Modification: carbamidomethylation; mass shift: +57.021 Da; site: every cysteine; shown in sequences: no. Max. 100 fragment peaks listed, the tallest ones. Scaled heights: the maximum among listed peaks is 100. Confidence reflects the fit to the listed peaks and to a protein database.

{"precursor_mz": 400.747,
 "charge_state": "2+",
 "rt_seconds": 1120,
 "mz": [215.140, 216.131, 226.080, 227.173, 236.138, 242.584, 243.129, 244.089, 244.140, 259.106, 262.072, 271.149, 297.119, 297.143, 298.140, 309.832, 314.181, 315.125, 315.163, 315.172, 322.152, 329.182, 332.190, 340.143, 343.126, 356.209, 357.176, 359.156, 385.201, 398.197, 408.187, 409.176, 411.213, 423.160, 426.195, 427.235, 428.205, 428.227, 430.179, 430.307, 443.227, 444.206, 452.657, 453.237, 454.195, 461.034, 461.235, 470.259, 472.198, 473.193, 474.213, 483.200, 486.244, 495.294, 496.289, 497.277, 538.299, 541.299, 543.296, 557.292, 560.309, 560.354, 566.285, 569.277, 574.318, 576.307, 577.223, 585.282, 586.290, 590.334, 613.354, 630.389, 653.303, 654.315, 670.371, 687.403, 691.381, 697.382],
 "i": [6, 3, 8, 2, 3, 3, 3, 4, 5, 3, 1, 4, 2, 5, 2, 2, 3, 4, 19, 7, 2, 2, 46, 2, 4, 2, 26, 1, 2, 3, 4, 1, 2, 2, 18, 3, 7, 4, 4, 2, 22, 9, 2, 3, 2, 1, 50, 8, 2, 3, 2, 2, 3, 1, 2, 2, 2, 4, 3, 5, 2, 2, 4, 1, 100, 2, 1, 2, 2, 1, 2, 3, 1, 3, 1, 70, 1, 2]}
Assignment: IIIENAK, probability 0.90
PTMs: none | Matched intensity: 65% | Bonds covered: 4 of 6 | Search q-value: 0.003 | Protein: Thiazole synthase (thiG, B8GWN0)
Annotated peaks:
b2: 227.173
y3-H2O: 314.181
y3-NH3: 315.163
y3: 332.190
internal IEN: 357.176
y4-H2O: 443.227
y4-NH3: 444.206
y4: 461.235
internal IIEN: 470.259
y5-NH3: 557.292
y5: 574.318
y6-NH3: 670.371
y6: 687.403

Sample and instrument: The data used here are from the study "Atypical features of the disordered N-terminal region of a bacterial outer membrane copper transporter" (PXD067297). Sample species: Caulobacter vibrioides NA1000. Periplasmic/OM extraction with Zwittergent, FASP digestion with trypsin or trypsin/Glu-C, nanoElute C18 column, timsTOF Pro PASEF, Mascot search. Experimental condition: strain: NA1000; medium: PYE. The proteins had been digested by trypsin. Instrument for these spectra: timsTOF Pro.